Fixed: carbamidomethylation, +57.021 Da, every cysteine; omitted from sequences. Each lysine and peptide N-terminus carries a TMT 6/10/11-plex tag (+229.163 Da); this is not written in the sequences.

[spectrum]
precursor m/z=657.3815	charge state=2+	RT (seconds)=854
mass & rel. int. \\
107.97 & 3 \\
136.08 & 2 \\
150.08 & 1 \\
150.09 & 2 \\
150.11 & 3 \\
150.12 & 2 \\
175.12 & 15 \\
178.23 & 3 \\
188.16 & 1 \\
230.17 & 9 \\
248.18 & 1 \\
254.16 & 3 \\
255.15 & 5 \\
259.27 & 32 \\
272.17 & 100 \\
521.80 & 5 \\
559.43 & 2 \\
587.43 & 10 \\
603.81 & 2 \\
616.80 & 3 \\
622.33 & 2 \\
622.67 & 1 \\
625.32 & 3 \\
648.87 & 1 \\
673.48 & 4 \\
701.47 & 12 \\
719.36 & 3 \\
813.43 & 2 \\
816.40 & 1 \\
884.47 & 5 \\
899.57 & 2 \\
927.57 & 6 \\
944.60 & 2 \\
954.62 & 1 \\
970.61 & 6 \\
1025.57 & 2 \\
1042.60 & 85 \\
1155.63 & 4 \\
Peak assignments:
175.12 → y1
230.17 → cleaved tag
254.16 → y2-H2O
255.15 → y2-NH3
272.17 → y2
521.80 → b5++
559.43 → a1
587.43 → b1
648.87 → precursor-NH3++
673.48 → a2
701.47 → b2
899.57 → a4
927.57 → b4
1025.57 → b5-NH3
1042.60 → b5
Peptide candidates: {"KNPEDPR": "98%"}
PTMs: only the fixed ones; Precursor error: -1.6 ppm; Matched intensity: 76%; Cleavages seen: 5 of 6; Observed mass: 1312.748 Da; Order taken from the database: P3-E4

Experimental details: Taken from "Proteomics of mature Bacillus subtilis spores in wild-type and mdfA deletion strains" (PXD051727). Species of origin: Bacillus subtilis PY79. Conditions of this sample: strain: PY79; material: mature spores; extract: high pH reversed-phase peptide fraction; fraction: 3. Enzymatic digestion was performed using trypsin. The instrument in this experiment was Orbitrap Fusion.